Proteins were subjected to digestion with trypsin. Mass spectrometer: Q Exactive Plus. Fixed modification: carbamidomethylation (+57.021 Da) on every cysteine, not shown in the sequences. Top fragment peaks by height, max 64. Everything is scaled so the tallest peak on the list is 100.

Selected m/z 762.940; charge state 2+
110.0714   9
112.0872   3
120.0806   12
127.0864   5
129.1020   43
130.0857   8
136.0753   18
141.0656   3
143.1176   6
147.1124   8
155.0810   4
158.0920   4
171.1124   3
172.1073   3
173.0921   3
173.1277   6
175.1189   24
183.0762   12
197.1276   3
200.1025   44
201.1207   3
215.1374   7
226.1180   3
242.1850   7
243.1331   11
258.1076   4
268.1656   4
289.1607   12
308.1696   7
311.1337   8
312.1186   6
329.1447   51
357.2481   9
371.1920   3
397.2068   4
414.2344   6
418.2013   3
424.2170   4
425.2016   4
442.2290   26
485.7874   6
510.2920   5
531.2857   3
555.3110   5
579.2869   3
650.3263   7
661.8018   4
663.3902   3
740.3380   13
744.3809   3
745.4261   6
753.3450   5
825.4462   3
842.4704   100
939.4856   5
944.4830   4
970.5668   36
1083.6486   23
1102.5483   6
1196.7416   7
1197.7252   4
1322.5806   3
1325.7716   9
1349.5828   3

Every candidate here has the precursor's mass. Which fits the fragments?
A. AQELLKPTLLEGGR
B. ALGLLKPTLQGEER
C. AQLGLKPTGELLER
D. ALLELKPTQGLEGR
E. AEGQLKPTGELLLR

Option: A; peptide: AQELLKPTLLEGGR. b and y ions matched: 16 for A, 1 for B, 4 for C, 2 for D and 3 for E.

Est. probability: 0.99
Fragment ions: 112.09 (imm R-NH3) | 158.09 (y1-NH3) | 172.11 (a2) | 175.12 (y1) | 183.08 (b2-NH3) | 197.13 (internal TL-H2O) | 200.10 (b2) | 215.14 (internal TL) | 242.19 (internal LK) | 243.13 (internal EL) | 258.11 (internal QE) | 289.16 (y3) | 311.13 (b3-H2O) | 312.12 (b3-NH3) | 329.14 (b3) | 371.19 (internal QEL) | 414.23 (a4) | 418.20 (y4) | 424.22 (b4-H2O) | 425.20 (b4-NH3) | 442.23 (b4) | 485.79 (y9(2+)) | 531.29 (y5) | 555.31 (b5) | 663.39 (y12(2+)) | 745.43 (y7) | 825.45 (y8-NH3) | 842.47 (y8) | 970.57 (y9) | 1083.65 (y10) | 1196.74 (y11) | 1325.77 (y12)